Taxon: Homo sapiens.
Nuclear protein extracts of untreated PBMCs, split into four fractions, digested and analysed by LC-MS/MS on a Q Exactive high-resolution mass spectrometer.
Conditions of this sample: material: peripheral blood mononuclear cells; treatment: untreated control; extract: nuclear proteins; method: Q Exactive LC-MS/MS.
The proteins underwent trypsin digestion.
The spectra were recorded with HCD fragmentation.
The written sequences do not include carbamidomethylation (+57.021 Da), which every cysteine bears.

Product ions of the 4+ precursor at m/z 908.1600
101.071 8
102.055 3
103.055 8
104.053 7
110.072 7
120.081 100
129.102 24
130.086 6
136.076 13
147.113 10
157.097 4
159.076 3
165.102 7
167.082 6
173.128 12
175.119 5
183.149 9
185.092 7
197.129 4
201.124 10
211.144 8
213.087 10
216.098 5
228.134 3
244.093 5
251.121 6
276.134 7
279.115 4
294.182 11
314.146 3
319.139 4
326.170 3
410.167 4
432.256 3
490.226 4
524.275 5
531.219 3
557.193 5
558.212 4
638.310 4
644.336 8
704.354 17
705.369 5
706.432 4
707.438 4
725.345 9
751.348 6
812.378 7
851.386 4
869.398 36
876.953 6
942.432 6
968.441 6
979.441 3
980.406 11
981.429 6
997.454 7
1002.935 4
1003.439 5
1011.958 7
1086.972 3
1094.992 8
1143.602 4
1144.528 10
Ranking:
1. FGNTEQGFKFGHVDQENSPSFMFQGSSNTEFK with an M+1 precursor (prob. 90%)
Modified residues: none; Molecular formula: C161H226N42O53S; Explained intensity: 64%; From protein: E3 SUMO-protein ligase RanBP2 (RANBP2, P49792); Residues: 1852-1883; Organism: Homo sapiens; Observed mass: 3628.611 Da (M+1 peak); Stretches of unproven order: F1-N3, T4-N17, P19-M22, T29-E30
Ions assigned: y1 147.113; y2 294.182; y4 524.275; y5 638.310; y6 725.345; y7 812.378; y8 869.398; y9 997.454; y10 1144.528; b3 319.139; b17++ 968.441; b18++ 1011.958; y1-H2O 129.102; y1-NH3 130.086; y8-H2O 851.386; y9-H2O 979.441; y9-H2O++ 490.226; b5-H2O 531.219; b18-H2O++ 1002.935; b18-NH3++ 1003.439; b20-H2O++ 1094.992; internal SP-CO 157.097; internal SP-H2O 167.082; internal SP 185.092; internal NT 216.098; internal DQ 244.093; internal FM-CO 251.121; internal FQ 276.134; internal FM 279.115; Imm-Q 101.071; Imm-E 102.055; Imm-M 104.053; Imm-H 110.072; Imm-F 120.081